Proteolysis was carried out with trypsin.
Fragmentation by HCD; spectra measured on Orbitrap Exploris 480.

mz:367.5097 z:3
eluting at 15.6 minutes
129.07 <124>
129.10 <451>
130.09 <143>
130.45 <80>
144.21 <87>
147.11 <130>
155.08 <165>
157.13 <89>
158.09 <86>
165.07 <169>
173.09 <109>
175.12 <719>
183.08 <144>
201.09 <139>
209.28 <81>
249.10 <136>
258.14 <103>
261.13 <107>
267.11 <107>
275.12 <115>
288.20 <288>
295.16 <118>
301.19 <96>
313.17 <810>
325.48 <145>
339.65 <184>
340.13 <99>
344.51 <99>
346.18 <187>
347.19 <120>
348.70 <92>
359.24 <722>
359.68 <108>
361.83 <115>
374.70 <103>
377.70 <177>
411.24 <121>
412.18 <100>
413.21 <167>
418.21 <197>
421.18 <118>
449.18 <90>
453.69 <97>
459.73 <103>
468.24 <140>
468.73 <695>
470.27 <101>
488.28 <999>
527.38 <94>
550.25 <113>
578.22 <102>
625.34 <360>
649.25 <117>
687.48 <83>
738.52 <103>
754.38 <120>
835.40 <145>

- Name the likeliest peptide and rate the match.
  M[+15.9949]QAEHEALR
Conf.: 99%

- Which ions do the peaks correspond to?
  y4 488.28 | y5^2+ 313.17 | y3 359.24 | y1 175.12 | y8-17^2+ 468.73 | y5 625.34 | y2 288.20 | p-64^3+ 346.18 | y6^2+ 377.70 | y7^2+ 413.21 | int AE-18 183.08 | y8-18^2+ 468.24 | int AE 201.09 | int EH-18 249.10 | y6 754.38 | p-17^3+ 361.83 | int AE-28 173.09 | int EH 267.11 | y4-18 470.27 | b4-64 412.18 | y1-17 158.09

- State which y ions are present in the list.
  y1, y2, y3, y4, y5, y6 and y7.

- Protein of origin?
  AAA+ ATPase domain-containing protein (AXG93_1154s1590, A0A176WS87), residues 164 to 172; the same sequence is also encoded elsewhere (other genes: 1).